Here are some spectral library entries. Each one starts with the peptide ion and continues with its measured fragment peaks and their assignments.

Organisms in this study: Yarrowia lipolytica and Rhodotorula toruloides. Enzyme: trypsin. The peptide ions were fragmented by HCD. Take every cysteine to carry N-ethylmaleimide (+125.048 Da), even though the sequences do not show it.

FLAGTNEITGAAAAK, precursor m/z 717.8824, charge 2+
120.080, 550 [imm. F];
129.102, 59 [y(1)-18];
130.086, 51 [y(1)-17];
147.112, 96 [y(1)];
178.317, 189;
187.143, 577 [internal IT-28];
215.138, 222 [internal IT];
218.150, 85 [y(2)];
219.112, 111;
230.112, 44 [internal AGT];
232.491, 50;
233.141, 70;
233.164, 999 [a(2)];
261.159, 471 [b(2)];
272.124, 93;
289.187, 91 [y(3)];
332.198, 62 [b(3)];
360.226, 153 [y(4)];
391.160, 129;
447.223, 71;
452.221, 66;
471.747, 53;
488.189, 50;
488.282, 216 [y(6)];
490.232, 100;
503.745, 61;
504.245, 65;
541.256, 80;
543.286, 81 [y(12)-18^2];
578.799, 79 [y(13)-18^2];
587.246, 65;
589.331, 505 [y(7)];
605.256, 261;
690.357, 51;
700.340, 97;
702.414, 326 [y(8)];
797.378, 55;
815.388, 57;
831.454, 206 [y(9)];
942.488, 167;
945.501, 354 [y(10)];
992.509, 58;
1006.489, 277;
1046.544, 153 [y(11)];
1085.566, 64 [y(12)-18];
1103.565, 436 [y(12)];
1121.517, 133;
1156.584, 160 [y(13)-18];
1174.605, 667 [y(13)];
1220.592, 126
Confidence in the match: near certain

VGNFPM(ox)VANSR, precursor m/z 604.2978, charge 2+
120.080, 28 [imm. F];
129.102, 17 [a(2)];
136.075, 10;
147.112, 23;
157.097, 37 [b(2)];
159.076, 12;
172.071, 18 [internal GN];
175.118, 12 [y(1)];
234.124, 74 [internal NF-28];
243.145, 13 [a(3)];
245.096, 24 [internal PM(ox)];
259.144, 15;
260.197, 35;
262.119, 22 [internal NF];
262.151, 20 [y(2)];
271.140, 360 [b(3)];
274.118, 18;
291.145, 11;
319.140, 30 [internal GNF];
344.164, 14 [internal PM(ox)V];
347.132, 11;
363.699, 42 [y(7)-64^2];
371.175, 12;
373.188, 66;
376.195, 40 [y(3)];
390.214, 250 [a(4)];
395.698, 425 [y(7)^2];
401.182, 23 [b(4)-17];
418.209, 117 [b(4)];
420.156, 21;
437.232, 14 [y(8)-64^2];
447.231, 110 [y(4)];
469.232, 156 [y(8)^2];
474.227, 13;
525.254, 18;
537.245, 12;
546.300, 67 [y(5)];
554.765, 25 [y(10)^2];
563.290, 11;
563.782, 21;
572.293, 40;
595.294, 24 [precursor-18^2];
595.783, 56 [precursor-17^2];
629.337, 30 [y(6)-64];
662.299, 12 [b(6)];
675.332, 34 [y(6)-18];
693.336, 83 [y(6)];
709.367, 14;
726.390, 423 [y(7)-64];
744.339, 13 [b(7)-17];
772.375, 11 [y(7)-18];
773.363, 17 [y(7)-17];
788.416, 37;
790.388, 999 [y(7)];
873.459, 31 [y(8)-64];
935.441, 23;
937.456, 96 [y(8)];
948.373, 15;
1006.469, 13;
1044.517, 15 [y(10)-64];
1051.505, 21 [y(9)];
1091.490, 15 [y(10)-17];
1108.517, 46 [y(10)];
1119.488, 55
Confidence in the match: near certain

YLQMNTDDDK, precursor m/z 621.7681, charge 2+
110.070, 65;
124.918, 47;
129.102, 110 [y(1)-18];
130.085, 68 [y(1)-17];
136.075, 920 [imm. Y];
147.112, 130 [y(1)];
166.217, 65;
171.075, 60;
178.322, 193;
207.111, 430;
212.176, 67;
213.184, 66;
224.470, 67;
229.550, 80;
235.108, 248;
249.158, 999 [a(2)];
262.139, 148 [y(2)];
277.153, 309 [b(2)];
305.361, 79;
306.144, 403;
377.176, 220;
405.212, 255 [b(3)];
459.546, 75;
466.175, 106;
474.688, 379 [y(8)-18^2];
492.193, 122 [y(4)];
494.235, 90;
557.370, 120;
593.232, 116;
603.285, 141;
612.774, 131;
707.283, 371 [y(6)];
752.312, 478;
838.324, 832 [y(7)];
865.396, 345;
931.348, 90;
936.434, 257;
948.377, 139 [y(8)-18];
949.353, 688 [y(8)-17];
966.381, 863 [y(8)];
1007.463, 278;
1042.865, 88;
1079.456, 230 [y(9)]
Confidence in the match: near certain

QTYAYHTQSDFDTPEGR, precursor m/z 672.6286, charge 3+
110.071, 54 [imm. H];
120.080, 139 [imm. F];
136.075, 165 [imm. Y];
140.070, 42;
184.107, 44;
185.091, 65;
202.118, 44 [a(2)];
212.102, 63 [b(2)-18];
229.621, 106 [y(4)^2];
230.113, 64 [b(2)];
232.140, 103 [y(2)];
235.107, 35 [internal YA];
263.102, 43 [internal DF];
280.145, 35 [y(5)^2];
301.129, 39 [internal YH];
330.145, 28;
358.140, 60;
361.183, 34 [y(3)];
373.666, 59 [b(6)-18^2];
376.150, 76 [b(3)-17];
402.180, 47;
424.190, 65 [b(7)-18^2];
446.204, 31 [b(4)-18];
447.187, 61 [b(4)-17];
458.235, 378 [y(4)];
479.214, 43;
488.220, 45 [b(8)-18^2];
515.257, 29;
559.283, 343 [y(5)];
569.230, 33;
589.249, 86 [b(10)-18^2];
609.266, 57 [b(5)-18];
654.617, 51;
656.299, 29 [y(6)-18];
660.622, 370;
666.625, 999 [precursor-18^3];
674.310, 268 [y(6)];
686.299, 54 [y(12)-18^2];
695.305, 118 [y(12)^2];
711.290, 33;
720.297, 67 [b(12)-18^2];
732.295, 43;
746.326, 40 [b(6)-18];
747.309, 42 [b(6)-17];
767.831, 65 [y(13)-18^2];
776.836, 97 [y(13)^2];
803.348, 88 [y(14)-18^2];
812.355, 138 [y(14)^2];
821.378, 182 [y(7)];
848.357, 31 [b(7)-17];
884.881, 71 [y(15)-18^2];
893.885, 324 [y(15)^2];
935.404, 31 [y(16)-18^2];
936.403, 104 [y(8)];
944.410, 107 [y(16)^2];
958.400, 30;
976.410, 62 [b(8)-17];
1023.437, 205 [y(9)];
1063.443, 28 [b(9)-17];
1151.495, 84 [y(10)];
1160.459, 37;
1178.473, 202 [b(10)-17];
1252.542, 130 [y(11)];
1440.568, 54 [b(12)-17]
Confidence in the match: near certain